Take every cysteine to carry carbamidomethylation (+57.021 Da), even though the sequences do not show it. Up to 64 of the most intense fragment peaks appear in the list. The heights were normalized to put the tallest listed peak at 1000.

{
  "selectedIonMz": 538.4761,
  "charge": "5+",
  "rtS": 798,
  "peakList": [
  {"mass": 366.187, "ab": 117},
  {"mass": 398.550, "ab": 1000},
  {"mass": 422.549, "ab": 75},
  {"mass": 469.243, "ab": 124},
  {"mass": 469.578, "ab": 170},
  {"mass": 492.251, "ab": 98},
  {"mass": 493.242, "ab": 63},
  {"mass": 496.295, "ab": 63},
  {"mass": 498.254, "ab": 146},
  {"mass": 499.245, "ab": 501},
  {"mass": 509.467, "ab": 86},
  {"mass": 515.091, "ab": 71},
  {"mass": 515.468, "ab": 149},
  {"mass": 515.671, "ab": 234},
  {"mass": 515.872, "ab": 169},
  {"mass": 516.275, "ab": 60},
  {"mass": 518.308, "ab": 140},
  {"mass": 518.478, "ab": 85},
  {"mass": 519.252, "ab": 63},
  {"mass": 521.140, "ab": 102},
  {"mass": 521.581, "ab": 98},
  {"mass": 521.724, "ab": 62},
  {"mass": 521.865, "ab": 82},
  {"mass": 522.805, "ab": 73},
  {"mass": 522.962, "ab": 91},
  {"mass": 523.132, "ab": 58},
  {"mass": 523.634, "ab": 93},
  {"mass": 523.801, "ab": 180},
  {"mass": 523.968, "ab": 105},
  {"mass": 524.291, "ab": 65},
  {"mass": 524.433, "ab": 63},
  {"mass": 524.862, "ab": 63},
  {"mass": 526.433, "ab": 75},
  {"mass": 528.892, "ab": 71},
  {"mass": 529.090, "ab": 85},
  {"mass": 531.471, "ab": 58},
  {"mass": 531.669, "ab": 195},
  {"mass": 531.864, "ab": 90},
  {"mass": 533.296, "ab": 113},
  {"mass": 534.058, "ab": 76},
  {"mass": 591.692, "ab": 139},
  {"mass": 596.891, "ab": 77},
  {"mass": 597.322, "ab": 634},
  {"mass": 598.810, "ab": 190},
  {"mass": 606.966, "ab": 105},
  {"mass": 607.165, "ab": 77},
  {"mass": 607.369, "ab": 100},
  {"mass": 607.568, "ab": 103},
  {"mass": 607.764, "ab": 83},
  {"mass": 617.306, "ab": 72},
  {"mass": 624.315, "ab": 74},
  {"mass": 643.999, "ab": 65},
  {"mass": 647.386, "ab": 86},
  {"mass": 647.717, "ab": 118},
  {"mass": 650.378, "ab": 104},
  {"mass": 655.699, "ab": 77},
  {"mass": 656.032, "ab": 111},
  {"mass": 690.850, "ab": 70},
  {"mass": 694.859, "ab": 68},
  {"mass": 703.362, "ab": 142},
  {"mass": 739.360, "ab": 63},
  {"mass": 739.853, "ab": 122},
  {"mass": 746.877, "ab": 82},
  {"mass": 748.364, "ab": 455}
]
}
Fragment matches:
ion	m/z
y9+++	398.55
y11+++	469.24
y11+++ M+1	469.58
y12+++	498.25
b13+++	499.25
y21^5	515.47
y21^5 M+1	515.67
y21^5 M+2	515.87
y4	519.25
y9++	597.32
b10++	598.81
b12++	690.85
y11++	703.36
b13-H2O++	739.36
b13-NH3++	739.85
y12++	746.88
b13++	748.36
Top hit: DNRNNKQTPKSPDFRKKDDRTQ - 0.60
Neutral mass: 2687.344 Da

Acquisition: The sample was obtained from Chlamydomonas reinhardtii. Sample details: run type: fraction series; strain: UTEX 90; material: whole-cell native extract; treatment: DSSO crosslinking (0.5 mM, 1 hour); extract: size exclusion chromatography fraction of native extract; fraction: SEC fraction 19. Digestion of the proteins employed chymotrypsin. Precursors were fragmented using CID; instrument: Orbitrap Fusion Lumos.